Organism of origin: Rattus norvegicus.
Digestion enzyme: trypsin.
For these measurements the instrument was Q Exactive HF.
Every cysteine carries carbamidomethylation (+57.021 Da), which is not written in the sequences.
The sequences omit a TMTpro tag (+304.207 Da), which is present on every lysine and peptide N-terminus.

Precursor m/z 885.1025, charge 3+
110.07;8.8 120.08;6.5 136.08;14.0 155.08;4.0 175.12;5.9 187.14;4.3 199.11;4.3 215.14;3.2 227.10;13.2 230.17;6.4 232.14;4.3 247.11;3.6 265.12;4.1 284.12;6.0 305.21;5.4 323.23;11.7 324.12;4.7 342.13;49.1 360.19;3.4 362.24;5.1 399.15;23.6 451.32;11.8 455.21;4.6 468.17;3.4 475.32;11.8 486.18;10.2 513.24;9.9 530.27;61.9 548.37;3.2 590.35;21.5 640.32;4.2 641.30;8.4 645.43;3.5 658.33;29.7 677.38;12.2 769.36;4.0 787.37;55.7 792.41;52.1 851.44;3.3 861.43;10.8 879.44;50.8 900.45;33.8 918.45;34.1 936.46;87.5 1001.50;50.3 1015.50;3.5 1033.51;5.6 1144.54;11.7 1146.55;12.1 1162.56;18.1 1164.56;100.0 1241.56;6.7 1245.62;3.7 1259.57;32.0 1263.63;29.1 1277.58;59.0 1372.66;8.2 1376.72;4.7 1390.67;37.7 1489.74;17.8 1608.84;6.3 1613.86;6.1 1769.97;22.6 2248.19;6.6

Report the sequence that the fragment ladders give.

The uncharged mass of the precursor at m/z 885.1025 (3+) is 2652.286 Da.

y ions: C-terminus first, starting mass water plus a proton (19.018):
y1 175.12: +156.10 = R
y2 232.14: +57.02 = G
y(n) 530.27: +298.13 = an unread stretch
y(n) 658.33: +128.06 = Q
y(n) 787.37: +129.04 = E
y(n) 900.45: +113.08 = L/I
y(n) 1001.50: +101.05 = T
y(n) 1164.56: +163.06 = Y
y(n) 1263.63: +99.07 = V
y(n) 1376.72: +113.09 = L/I
What remains between the final y ion and the whole peptide (MH+)? 1276.57 = an unread stretch

b-ion series, N-terminus onward, starting at 1.007 (a proton):
b1 362.24: +361.23 = G with the terminal +304.21
b2 475.32: +113.08 = L/I
b3 590.35: +115.03 = D
b4 677.38: +87.03 = S
b5 792.41: +115.03 = D
b6 879.44: +87.03 = S
b7 936.46: +57.02 = G
b8 1033.51: +97.05 = P
b9 1162.56: +129.05 = E
b10 1277.58: +115.02 = D
b11 1390.67: +113.09 = L/I
b12 1489.74: +99.07 = V

Sequence with mass gaps: GLDSDSGPEDLVYTLEQ{298.13}GR. L = Leu or Ile.

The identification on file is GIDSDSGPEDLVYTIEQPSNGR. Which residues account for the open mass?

298.13 = PSN (calculated 298.128)
The peptide's calculated mass is 2652.284 Da.

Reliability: confident, 99%
Interpreted peaks: 1164.56 = y10, 936.46 = b7, 530.27 = y5, 1277.58 = b10, 787.37 = y7, 792.41 = b5, 879.44 = b6, 1001.50 = y9, 342.13 = internal-PED, 1390.67 = b11, 918.45 = b7-18, 900.45 = y8, 1259.57 = b10-18, 658.33 = y6, 1263.63 = y11, 399.15 = internal-GPED, 590.35 = b3, 1162.56 = b9, 1489.74 = b12, 136.08 = imm(Y), 227.10 = internal-PE, 677.38 = b4, 475.32 = b2, 1144.54 = b9-18, 861.43 = b6-18, 513.24 = y5-17, 641.30 = y6-17, 1372.66 = b11-18, 284.12 = internal-GPE, 175.12 = y1, 1033.51 = b8, 305.21 = intact tag, 362.24 = b1, 324.12 = internal-PED-18, 1376.72 = y12, 455.21 = internal-PEDL, 232.14 = y2, 199.11 = internal-PE-28, 187.14 = internal-TI-28, 640.32 = y6-18, 265.12 = internal-YT, 769.36 = y7-18, 155.08 = internal-GP, 1245.62 = y11-18, 247.11 = internal-YT-18, 1015.50 = b8-18, 851.44 = a6, 215.14 = internal-TI